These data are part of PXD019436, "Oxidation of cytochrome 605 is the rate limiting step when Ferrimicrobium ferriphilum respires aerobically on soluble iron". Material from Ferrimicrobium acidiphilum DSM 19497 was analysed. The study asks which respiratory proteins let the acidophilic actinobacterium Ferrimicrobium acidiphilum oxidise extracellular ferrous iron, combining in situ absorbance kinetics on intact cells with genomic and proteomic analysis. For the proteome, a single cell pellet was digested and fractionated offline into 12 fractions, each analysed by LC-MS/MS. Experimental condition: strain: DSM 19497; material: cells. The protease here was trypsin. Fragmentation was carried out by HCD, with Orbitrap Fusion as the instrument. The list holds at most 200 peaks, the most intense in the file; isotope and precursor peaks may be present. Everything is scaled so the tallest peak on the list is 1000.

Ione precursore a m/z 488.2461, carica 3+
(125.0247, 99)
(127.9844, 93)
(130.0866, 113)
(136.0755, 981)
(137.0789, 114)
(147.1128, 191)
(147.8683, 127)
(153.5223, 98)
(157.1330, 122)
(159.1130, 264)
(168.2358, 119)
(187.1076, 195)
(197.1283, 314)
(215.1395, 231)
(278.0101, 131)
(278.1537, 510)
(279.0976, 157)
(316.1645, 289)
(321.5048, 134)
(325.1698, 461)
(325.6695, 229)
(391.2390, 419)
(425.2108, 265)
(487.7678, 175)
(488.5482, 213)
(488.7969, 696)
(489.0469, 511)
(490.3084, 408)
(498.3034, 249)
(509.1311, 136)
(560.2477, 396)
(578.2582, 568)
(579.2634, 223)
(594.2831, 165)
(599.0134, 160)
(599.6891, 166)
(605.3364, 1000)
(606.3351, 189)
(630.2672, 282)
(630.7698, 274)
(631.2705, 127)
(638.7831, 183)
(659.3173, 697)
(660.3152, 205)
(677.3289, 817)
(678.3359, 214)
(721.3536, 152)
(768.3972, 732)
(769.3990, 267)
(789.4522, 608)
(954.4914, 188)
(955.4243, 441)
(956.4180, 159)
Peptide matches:
* ELEHSVYDVLMK (0.99)
Formula: C65H103N15O21S; Monoisotopic mass: 1461.7174 Da; Precursor mass error: -0.6 ppm; Bond coverage: 7 of 11; Protein's organism: Ferrimicrobium acidiphilum; Observed mass: 1461.716 Da; Order not fixed by the main ion series: E1-H4, S5-V6
Peak annotations:
| m/z | ion |
|---|---|
| 147.1128 | y1 |
| 278.1537 | y2 |
| 391.2390 | y3 |
| 490.3084 | y4 |
| 605.3364 | y5 |
| 768.3972 | y6 |
| 954.4914 | y8 |
| 130.0866 | y1-NH3 |
| 578.2582 | b5-H2O |
| 677.3289 | b6-H2O |
| 955.4243 | b8-H2O |
| 215.1395 | a2 |
| 159.1130 | int(SV-CO) |
| 187.1076 | int(SV) |
| 279.0976 | int(YD) |
| 136.0755 | Y immonium |
| 137.0789 | Y immonium iso1 |
| 579.2634 | b5-H2O iso1 |
| 606.3351 | y5 iso1 |
| 678.3359 | b6-H2O iso1 |
| 769.3990 | y6 iso1 |